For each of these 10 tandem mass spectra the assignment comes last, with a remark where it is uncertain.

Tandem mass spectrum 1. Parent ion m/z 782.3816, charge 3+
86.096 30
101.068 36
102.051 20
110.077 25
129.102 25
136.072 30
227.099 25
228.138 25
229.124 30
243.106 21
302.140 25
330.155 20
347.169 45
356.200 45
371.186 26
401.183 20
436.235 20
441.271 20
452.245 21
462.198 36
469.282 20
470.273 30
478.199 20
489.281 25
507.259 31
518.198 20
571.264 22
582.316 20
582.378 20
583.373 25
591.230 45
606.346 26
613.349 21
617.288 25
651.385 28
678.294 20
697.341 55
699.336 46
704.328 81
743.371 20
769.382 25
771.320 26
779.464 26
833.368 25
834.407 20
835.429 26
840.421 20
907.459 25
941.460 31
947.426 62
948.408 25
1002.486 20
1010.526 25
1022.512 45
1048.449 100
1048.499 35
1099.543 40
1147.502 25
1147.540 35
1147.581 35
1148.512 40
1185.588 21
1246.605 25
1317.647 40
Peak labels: 86.096 is imm. L/I, 228.138 is b2+, 302.140 is internal TEA, 347.169 is y3+, 356.200 is b3+, 452.245 is b4-NH3+, 462.198 is y4+, 469.282 is b4+, 582.378 is b5+, 591.230 is y5+, 651.385 is b6-H2O+, 704.328 is y6+, 833.368 is y7+, 947.426 is y8+, 1010.526 is b9-H2O+, 1048.449 is y9+, 1099.543 is b10+, 1147.540 is y10+, 1246.605 is y11+, 1317.647 is y12+
Leading candidate: INQLISETEAVVTNELEDGDR
Match confidence: firm

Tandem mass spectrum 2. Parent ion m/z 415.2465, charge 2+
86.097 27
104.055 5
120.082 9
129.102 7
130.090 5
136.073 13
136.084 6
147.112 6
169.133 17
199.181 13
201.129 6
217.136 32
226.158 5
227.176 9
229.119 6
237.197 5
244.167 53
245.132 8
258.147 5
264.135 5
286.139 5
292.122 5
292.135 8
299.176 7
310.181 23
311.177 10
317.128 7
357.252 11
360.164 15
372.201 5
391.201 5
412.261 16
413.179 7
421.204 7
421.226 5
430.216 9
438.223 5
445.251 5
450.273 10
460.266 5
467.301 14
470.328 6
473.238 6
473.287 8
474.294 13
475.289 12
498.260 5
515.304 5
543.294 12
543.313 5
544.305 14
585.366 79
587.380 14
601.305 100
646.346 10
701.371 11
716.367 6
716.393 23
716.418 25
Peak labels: 86.097 is imm. L/I, 104.055 is imm. M, 129.102 is y1-H2O+, 147.112 is y1+, 217.136 is a2+, 244.167 is y2+, 245.132 is b2+, 357.252 is y3+, 360.164 is b3+, 445.251 is a4+, 470.328 is y4+, 473.238 is b4+, 585.366 is y5+, 716.393 is y6+
Leading candidate: LMDLLPK
Match confidence: good
Runners-up: IMDLLPK (speculative)

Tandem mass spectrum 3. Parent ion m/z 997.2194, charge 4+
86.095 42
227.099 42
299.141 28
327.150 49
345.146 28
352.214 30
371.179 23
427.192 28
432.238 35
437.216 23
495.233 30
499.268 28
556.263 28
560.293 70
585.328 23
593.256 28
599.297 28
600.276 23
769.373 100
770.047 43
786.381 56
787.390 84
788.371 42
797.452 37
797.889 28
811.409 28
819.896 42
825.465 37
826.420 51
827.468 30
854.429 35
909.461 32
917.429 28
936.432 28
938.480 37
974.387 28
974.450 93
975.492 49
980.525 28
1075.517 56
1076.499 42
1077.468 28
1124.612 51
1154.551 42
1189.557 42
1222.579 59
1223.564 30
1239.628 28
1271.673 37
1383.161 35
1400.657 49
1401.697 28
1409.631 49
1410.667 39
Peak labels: 86.095 is imm. L/I, 432.238 is y3+, 560.293 is y4+, 769.373 is b13++, 786.381 is y6+, 819.896 is b14++, 826.420 is b22+++, 917.429 is y7+, 936.432 is b16-NH3++, 974.450 is y8+, 1075.517 is y9+, 1189.557 is b21++, 1222.579 is y10+, 1400.657 is b12+
Leading candidate: ERPEISLPSDFEHTIHVGFDAVTGEFTGMPEQWAR
Match confidence: good

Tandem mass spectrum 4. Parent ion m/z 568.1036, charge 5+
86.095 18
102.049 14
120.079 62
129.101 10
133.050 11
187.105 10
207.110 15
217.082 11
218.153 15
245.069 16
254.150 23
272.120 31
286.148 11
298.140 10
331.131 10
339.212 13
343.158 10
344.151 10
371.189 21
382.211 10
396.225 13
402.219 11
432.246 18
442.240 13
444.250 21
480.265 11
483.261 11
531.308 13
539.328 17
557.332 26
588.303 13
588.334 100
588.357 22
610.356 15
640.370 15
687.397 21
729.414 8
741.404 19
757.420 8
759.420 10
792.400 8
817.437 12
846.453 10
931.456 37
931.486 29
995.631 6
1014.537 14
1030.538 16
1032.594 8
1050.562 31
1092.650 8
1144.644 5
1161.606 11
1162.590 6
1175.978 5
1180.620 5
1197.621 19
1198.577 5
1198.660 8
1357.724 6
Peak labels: 86.095 is imm. L/I, 120.079 is imm. F, 129.101 is y1-H2O+, 218.153 is y2+, 254.150 is internal PVG, 396.225 is internal PVGAA, 432.246 is y4+, 444.250 is b4+, 531.308 is y5+, 539.328 is b5-H2O+, 557.332 is b5+, 588.334 is y6+, 640.370 is b6-H2O+, 687.397 is y7+, 741.404 is b7-H2O+, 759.420 is b7+, 846.453 is b8+, 931.486 is y9+, 1030.538 is y10+, 1050.562 is b10+, 1197.621 is b11+
Leading candidate: KLDSLTTSFGFPVGAATLVDEVGVDVAK
Match confidence: good

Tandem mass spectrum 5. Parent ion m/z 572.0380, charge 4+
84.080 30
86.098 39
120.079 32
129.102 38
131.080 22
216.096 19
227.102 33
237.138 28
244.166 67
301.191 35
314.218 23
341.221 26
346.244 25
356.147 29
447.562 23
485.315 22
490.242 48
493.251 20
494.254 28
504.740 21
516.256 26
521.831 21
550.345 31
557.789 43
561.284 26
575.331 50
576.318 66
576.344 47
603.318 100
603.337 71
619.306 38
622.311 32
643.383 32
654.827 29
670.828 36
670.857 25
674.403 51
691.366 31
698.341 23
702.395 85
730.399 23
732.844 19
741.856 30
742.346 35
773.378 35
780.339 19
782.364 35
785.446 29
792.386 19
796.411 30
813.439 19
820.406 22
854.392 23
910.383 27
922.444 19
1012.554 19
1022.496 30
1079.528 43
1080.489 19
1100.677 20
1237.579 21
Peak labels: 84.080 is imm. K-NH3, 86.098 is imm. L/I, 120.079 is imm. F, 129.102 is y1-H2O+, 346.244 is y3+, 490.242 is b4+, 516.256 is b10-NH3++, 575.331 is a5+, 576.344 is y5+, 603.318 is b5+, 619.306 is y12++, 654.827 is y13++, 674.403 is a6+, 691.366 is y6+, 698.341 is y14++, 702.395 is b6+, 732.844 is y15-H2O++, 741.856 is y15++, 785.446 is b7-H2O+, 792.386 is y16++, 820.406 is y7+, 1022.496 is y9+, 1079.528 is y10+, 1237.579 is y12+
Leading candidate: ERFGIVTSSAGTGTTEDTEAKK
Match confidence: firm

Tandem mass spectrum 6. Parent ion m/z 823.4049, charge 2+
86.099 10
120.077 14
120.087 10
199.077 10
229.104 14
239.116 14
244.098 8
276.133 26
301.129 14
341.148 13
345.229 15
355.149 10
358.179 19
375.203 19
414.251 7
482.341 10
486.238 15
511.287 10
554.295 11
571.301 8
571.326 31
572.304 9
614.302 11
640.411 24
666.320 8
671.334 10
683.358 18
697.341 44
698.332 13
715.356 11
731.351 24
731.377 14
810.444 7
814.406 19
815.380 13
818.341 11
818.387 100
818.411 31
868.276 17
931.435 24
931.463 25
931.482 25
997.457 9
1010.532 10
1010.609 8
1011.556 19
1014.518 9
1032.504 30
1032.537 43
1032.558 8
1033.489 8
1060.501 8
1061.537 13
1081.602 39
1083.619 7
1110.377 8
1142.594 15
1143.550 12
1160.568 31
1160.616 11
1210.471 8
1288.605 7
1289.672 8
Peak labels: 86.099 is imm. L/I, 341.148 is b3-NH3+, 345.229 is y3+, 358.179 is b3+, 375.203 is internal VFQ, 486.238 is b4+, 554.295 is y5-NH3+, 571.326 is y5+, 614.302 is b5+, 697.341 is b6-H2O+, 698.332 is b6-NH3+, 715.356 is b6+, 731.351 is y6+, 814.406 is precursor-H2O++, 818.387 is y7+, 931.463 is y8+, 1014.518 is y9-H2O+, 1032.504 is y9+, 1143.550 is y10-NH3+, 1160.568 is y10+
Leading candidate: [Gln->pyro-Glu]-QVFQQTISC[Carbamidomethyl]PEGLR
Match confidence: firm

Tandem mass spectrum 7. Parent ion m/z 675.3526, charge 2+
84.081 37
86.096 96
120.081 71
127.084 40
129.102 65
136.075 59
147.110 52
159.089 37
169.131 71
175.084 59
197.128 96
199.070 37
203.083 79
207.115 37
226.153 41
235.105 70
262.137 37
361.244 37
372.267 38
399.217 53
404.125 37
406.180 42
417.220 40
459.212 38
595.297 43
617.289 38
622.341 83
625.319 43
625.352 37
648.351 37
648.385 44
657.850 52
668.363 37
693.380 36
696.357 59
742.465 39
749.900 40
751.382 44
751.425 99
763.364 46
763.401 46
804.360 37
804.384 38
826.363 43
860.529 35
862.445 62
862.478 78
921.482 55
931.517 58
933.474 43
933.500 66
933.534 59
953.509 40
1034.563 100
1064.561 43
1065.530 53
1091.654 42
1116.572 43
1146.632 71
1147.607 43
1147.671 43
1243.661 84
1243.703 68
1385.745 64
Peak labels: 84.081 is imm. K-NH3, 86.096 is imm. L/I, 129.102 is y1-H2O+, 147.110 is y1+, 159.089 is imm. W, 203.083 is b2+, 361.244 is y3+, 417.220 is b4+, 763.401 is y6+, 862.478 is y7+, 933.500 is y8+, 1034.563 is y9+
Leading candidate: AMLTAVDWTLTK
Match confidence: good

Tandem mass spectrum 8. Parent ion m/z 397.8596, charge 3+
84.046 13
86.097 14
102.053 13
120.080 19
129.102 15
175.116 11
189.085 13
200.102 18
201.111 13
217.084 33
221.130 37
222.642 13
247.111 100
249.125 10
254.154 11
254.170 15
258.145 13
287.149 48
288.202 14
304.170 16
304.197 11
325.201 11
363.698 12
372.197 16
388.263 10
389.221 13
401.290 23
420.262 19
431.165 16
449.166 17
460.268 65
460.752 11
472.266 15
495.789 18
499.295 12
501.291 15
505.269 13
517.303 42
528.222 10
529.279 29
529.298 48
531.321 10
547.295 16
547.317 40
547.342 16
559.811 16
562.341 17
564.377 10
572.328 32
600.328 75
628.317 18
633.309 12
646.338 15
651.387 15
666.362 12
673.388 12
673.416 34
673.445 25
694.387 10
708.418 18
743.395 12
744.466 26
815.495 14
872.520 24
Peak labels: 84.046 is imm. E-H2O, 86.097 is imm. L/I, 129.102 is y1-H2O+, 189.085 is a2+, 217.084 is b2+, 258.145 is y2-NH3+, 372.197 is y6++, 388.263 is y3+, 431.165 is b4-H2O+, 449.166 is b4+, 499.295 is y4-H2O+, 517.303 is y4+, 528.222 is b5-H2O+, 646.338 is y5+, 743.395 is y6+
Leading candidate: SEMTPEELQK
Match confidence: good

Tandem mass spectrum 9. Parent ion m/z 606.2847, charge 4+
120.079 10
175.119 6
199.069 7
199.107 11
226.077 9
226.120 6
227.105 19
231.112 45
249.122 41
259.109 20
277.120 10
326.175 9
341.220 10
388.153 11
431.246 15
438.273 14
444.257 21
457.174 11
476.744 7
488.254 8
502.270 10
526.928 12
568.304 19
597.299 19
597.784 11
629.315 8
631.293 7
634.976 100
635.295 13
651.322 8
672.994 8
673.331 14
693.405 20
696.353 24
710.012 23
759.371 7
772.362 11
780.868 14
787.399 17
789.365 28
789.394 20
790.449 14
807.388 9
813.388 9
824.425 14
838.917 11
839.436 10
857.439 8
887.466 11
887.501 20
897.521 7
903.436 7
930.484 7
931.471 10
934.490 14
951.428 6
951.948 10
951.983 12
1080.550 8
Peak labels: 120.079 is imm. F, 175.119 is y1+, 199.107 is internal PE-CO, 227.105 is internal PE, 249.122 is a2+, 259.109 is b2-H2O+, 277.120 is b2+, 326.175 is internal PEV, 388.153 is b3-H2O+, 476.744 is y7++, 568.304 is y4+, 634.976 is y15+++, 672.994 is y16+++, 673.331 is y16+++ isotope, 696.353 is y5+, 780.868 is y12-NH3++, 789.394 is y12++, 807.388 is y6-NH3+, 824.425 is y6+, 838.917 is y13++, 903.436 is y14++, 951.948 is y15++, 1080.550 is y8+
Leading candidate: EFENPEVPREDQQQQHQQR
Match confidence: firm

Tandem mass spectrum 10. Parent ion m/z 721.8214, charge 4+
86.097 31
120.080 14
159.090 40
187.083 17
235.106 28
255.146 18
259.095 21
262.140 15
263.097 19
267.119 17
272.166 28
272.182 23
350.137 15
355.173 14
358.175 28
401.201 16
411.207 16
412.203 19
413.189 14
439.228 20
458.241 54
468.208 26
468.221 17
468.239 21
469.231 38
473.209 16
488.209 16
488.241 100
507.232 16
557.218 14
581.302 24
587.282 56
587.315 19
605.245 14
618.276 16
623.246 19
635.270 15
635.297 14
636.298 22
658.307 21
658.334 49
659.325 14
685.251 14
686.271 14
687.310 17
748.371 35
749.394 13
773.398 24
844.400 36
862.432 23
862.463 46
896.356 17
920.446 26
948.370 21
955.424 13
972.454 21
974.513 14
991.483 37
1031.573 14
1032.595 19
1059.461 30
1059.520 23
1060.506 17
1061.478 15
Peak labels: 86.097 is imm. L/I, 120.080 is imm. F, 159.090 is imm. W, 255.146 is y2-NH3+, 267.119 is a2+, 458.241 is y4+, 587.282 is y5+, 658.307 is y6+, 844.400 is y7+, 896.356 is b7-NH3+, 955.424 is y8-NH3+, 972.454 is y8+
Leading candidate: MYENFVEEVDAVDNGISQWAEGEPR
Match confidence: tentative

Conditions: Organism: Homo sapiens. Tryptic peptides from 4 µg cell lysate, injected onto 2 m monolithic silica C18 capillary column (100 µm i.d.), 8 h gradient at 500 nL/min, TripleTOF 5600. The protein sample was treated with trypsin for digestion. Instrument of acquisition: TripleTOF 5600.